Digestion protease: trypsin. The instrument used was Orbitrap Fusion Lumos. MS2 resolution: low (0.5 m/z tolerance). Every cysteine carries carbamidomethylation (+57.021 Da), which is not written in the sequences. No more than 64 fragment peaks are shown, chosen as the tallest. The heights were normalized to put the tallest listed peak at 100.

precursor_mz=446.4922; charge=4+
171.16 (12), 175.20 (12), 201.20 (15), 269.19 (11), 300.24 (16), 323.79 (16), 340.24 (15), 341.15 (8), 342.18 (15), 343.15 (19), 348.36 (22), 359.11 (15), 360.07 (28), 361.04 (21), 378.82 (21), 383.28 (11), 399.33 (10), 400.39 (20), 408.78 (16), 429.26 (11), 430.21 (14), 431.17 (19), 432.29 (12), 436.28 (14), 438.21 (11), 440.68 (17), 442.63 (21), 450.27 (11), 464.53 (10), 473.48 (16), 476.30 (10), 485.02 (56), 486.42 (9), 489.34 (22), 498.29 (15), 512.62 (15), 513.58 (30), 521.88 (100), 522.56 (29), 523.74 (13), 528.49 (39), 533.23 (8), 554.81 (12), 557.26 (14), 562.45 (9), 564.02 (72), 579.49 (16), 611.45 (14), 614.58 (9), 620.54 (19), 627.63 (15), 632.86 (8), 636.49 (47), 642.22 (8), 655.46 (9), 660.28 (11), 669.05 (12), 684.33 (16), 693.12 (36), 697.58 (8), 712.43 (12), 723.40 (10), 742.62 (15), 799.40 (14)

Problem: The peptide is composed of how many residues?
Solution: Residues: 15.

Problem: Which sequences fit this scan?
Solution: VAEVLNDPESIERRR
Certainty: very high, 99%

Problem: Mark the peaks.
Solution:
- 521.88: y8²⁺
- 636.49: y10²⁺
- 693.12: y11²⁺
- 473.48: y7²⁺
- 579.49: y9²⁺
- 300.24: b3
- 742.62: y12²⁺
- 175.20: y1
- 171.16: b2
- 399.33: b4

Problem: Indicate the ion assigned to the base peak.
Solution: The annotation at m/z 521.88 is y8²⁺, which stands for the last 8 residues (PESIERRR), charge 2+.

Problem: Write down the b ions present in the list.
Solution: b2, b3 and b4.